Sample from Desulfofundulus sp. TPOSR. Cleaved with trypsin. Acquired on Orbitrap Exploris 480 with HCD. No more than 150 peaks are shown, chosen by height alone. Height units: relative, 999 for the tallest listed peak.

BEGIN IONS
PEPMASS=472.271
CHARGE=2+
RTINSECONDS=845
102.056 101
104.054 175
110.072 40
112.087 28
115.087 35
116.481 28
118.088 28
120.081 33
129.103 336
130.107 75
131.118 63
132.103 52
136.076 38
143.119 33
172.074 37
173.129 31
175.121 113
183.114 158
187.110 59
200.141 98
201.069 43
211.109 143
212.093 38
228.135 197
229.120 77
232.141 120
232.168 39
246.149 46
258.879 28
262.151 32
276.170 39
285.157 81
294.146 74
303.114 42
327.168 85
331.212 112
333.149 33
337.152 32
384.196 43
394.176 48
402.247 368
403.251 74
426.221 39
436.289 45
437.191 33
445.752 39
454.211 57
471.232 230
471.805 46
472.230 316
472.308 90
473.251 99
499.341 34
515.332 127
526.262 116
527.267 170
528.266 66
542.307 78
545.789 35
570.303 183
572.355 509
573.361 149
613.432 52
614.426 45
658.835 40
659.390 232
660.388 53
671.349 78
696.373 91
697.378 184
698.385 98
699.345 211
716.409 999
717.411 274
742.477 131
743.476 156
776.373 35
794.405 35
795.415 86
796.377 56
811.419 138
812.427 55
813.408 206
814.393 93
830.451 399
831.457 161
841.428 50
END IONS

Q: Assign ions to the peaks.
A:
ion	m/z
y8	716.409
y6	572.355
y9	830.451
y4	402.247
y8 13C	717.411
y7	659.390
b2	228.135
y9 13C	831.457
y6 13C	573.361
b2-NH3	211.109
y5	515.332
y2	232.141
y1	175.121
y3	331.212
a2	200.141
b3	285.157
y4 13C	403.251
y7 13C	660.388
internal NG	172.074
Imm-R-NH3	112.087

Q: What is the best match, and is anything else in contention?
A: LNGSGLAVGR (confident)

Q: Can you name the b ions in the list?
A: b2 and b3.

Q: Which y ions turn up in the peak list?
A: y1, y2, y3, y4, y5, y6, y7, y8 and y9.

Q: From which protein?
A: Serine--tRNA ligase (serS, A0A6N7ISI9, Desulfofundulus thermobenzoicus), residues 380 to 389; the same sequence is also encoded elsewhere (other genes: 1).